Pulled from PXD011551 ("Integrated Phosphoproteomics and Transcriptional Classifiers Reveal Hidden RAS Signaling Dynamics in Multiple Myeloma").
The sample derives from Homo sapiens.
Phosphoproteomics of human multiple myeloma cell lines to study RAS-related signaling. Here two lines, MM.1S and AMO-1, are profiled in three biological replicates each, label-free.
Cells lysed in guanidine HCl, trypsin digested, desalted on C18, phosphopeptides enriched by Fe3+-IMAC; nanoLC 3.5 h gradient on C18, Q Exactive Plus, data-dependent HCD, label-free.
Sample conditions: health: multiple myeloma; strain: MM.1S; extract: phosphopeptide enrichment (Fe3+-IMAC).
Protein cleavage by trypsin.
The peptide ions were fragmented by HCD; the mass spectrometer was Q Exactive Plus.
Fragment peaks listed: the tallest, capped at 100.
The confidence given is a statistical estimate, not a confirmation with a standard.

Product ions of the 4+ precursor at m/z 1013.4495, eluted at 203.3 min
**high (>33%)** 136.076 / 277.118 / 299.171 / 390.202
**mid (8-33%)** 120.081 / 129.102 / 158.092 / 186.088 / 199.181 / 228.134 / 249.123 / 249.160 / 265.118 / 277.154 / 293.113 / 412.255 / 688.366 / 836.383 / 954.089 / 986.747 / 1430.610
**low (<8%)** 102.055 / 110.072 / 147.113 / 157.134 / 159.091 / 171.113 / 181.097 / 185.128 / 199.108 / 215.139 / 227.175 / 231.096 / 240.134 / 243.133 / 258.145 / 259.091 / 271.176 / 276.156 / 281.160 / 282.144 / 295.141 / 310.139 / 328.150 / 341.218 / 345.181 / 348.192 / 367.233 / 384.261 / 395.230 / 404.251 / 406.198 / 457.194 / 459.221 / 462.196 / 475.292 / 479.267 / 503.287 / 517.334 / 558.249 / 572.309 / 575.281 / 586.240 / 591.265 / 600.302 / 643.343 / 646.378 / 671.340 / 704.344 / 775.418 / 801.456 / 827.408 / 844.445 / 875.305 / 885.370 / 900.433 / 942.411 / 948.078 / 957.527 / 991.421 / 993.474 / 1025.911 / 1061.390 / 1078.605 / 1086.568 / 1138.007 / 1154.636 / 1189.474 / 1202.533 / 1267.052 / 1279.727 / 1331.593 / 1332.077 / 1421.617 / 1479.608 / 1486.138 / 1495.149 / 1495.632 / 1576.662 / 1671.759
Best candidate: FEIINAIYEPTEEEC(+57.02)EWKPDEEDEIS(+79.97)EELKEK
Est. probability: 0.99
Modified residues: carbamidomethylation on C15 and phosphorylation on S26
Mass error: +3.7 ppm
Intensity explained: 84%
Bonds covered: 14 of 31
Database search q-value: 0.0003
Stretches of unproven order: F1-E2, N5-A6, Y8-E9, P10-K18, P19-I25
Explained peaks:
- 102.055: Imm-E
- 120.081: Imm-F
- 129.102: y(1)-H2O+
- 136.076: Imm-Y
- 147.113: y(1)+
- 157.134: internal AI-CO
- 158.092: internal NA-CO
- 159.091: Imm-W
- 171.113: internal PT-CO
- 181.097: internal PT-H2O
- 185.128: internal AI
- 186.088: internal NA
- 199.108: internal PT
- 199.181: internal II-CO
- 215.139: internal EI-CO
- 227.175: internal II
- 228.134: internal IN
- 231.096: internal TE
- 243.133: internal EI
- 249.123: a(2)+
- 249.160: internal IY-CO
- 258.145: y(2)-H2O+
- 259.091: internal EE
- 265.118: internal YE-CO
- 276.156: y(2)+
- 277.118: b(2)+
- 277.154: internal IY
- 293.113: internal YE
- 299.171: internal INA
- 310.139: internal EPT-H2O
- 328.150: internal EPT
- 341.218: internal IIN
- 348.192: internal AIY
- 390.202: b(3)+
- 404.251: y(3)+
- 406.198: internal IYE
- 412.255: internal IINA
- 457.194: internal EPTE
- 475.292: a(4)+
- 479.267: y(8)-H3PO4++
- 503.287: b(4)+
- 517.334: y(4)+
- 586.240: internal PTEEE
- 600.302: b(5)-NH3+
- 646.378: y(5)+
- 671.340: b(6)-NH3+
- 688.366: b(6)+
- 775.418: y(6)+
- 801.456: b(7)+
- 836.383: y(14)-H3PO4++
- 844.445: y(7)-H3PO4+
- 885.370: y(14)++
- 900.433: y(15)-H3PO4++
- 942.411: y(7)+
- 957.527: y(8)-H3PO4+
- 986.747: y(23)+++
- 993.474: y(16)-H3PO4++
- 1086.568: y(9)-H3PO4+
- 1138.007: y(18)-H3PO4++
- 1202.533: y(19)-H3PO4++
- 1267.052: y(20)-H3PO4++
- 1430.610: y(23)-H3PO4++
- 1479.608: y(23)++
- 1495.149: y(24)-H3PO4++
- 1576.662: y(25)-H3PO4++
- 1671.759: y(14)-H3PO4+